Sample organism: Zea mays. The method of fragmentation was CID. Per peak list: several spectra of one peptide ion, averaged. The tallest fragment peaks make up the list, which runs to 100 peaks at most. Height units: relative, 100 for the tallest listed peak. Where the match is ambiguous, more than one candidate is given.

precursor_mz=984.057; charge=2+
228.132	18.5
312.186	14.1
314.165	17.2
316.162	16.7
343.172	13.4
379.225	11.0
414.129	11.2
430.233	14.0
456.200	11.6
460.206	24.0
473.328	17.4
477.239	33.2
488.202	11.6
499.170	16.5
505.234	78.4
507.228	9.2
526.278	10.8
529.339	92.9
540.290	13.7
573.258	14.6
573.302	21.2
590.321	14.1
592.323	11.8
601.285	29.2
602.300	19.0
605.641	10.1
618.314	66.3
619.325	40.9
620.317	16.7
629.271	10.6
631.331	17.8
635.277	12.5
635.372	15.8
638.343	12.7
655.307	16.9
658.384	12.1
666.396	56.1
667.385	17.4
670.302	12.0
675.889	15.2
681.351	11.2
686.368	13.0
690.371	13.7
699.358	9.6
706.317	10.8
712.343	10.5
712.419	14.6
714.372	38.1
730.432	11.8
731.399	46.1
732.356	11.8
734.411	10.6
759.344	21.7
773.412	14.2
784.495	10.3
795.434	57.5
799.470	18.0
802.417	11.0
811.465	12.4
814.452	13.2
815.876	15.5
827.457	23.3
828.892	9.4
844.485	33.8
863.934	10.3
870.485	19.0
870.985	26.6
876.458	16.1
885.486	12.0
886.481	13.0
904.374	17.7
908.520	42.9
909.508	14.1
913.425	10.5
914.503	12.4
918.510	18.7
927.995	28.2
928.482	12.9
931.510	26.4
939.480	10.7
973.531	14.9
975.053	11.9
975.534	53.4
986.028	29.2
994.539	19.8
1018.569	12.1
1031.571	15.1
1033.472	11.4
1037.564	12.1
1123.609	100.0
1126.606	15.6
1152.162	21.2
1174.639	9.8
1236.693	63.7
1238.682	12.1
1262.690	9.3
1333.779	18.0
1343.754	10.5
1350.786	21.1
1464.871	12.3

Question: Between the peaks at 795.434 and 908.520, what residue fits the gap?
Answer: The residue mass of leucine or isoleucine (L/I) is 113.084, which matches the gap of 113.086.

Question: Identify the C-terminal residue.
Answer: It is arginine (R).

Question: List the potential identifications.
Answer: {"INNYILLSQLEHGLLAR": "99%"}

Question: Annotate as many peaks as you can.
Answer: 228.132 is b2+; 477.239 is a4+; 488.202 is b4-NH3+; 505.234 is b4+; 529.339 is y5+; 590.321 is a5+; 601.285 is b5-NH3+; 618.314 is b5+; 619.325 is b5+ isotope; 666.396 is y6+; 714.372 is b6-NH3+; 731.399 is b6+; 795.434 is y7+; 827.457 is b7-NH3+; 844.485 is b7+; 870.485 is y15++; 870.985 is y15++ isotope; 908.520 is y8+; 909.508 is y8+ isotope; 918.510 is y16-H2O++; 931.510 is b8+; 975.053 is precursor-H2O++; 975.534 is precursor-NH3++; 1018.569 is y9-H2O+; 1123.609 is y10+; 1236.693 is y11+

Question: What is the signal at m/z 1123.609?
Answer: m/z 1123.609 represents y10+, namely the last 10 residues (SQLEHGLLAR), charge 1+.